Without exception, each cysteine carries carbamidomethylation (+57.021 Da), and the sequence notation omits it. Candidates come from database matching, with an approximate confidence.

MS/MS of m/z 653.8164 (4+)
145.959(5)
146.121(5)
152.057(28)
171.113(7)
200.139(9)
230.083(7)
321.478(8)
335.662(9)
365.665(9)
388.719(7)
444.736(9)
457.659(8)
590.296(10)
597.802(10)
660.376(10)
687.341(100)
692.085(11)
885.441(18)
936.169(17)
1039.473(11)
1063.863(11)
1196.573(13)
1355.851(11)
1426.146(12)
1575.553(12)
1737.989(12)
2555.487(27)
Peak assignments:
y5: 590.30
y6: 687.34
y8: 885.44
b2: 200.14
y6-NH3 2+: 335.66
y12-NH3 2+: 597.80
Plausible peptides:
- AKPAAQSEEETATSPAASPTPQSAER, probability 60%
Precursor neutral mass: 2611.236 Da

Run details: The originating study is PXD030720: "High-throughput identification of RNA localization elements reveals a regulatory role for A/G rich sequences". organism=Mus musculus. Sample details: material: RNA pull-down eluate from differentiated neuronal cell lysate; extract: desthiobiotinylated RNA affinity purification. Proteins were digested with trypsin. MS/MS acquired on Q Exactive HF. Note that fragments of known charge are reported as if singly charged.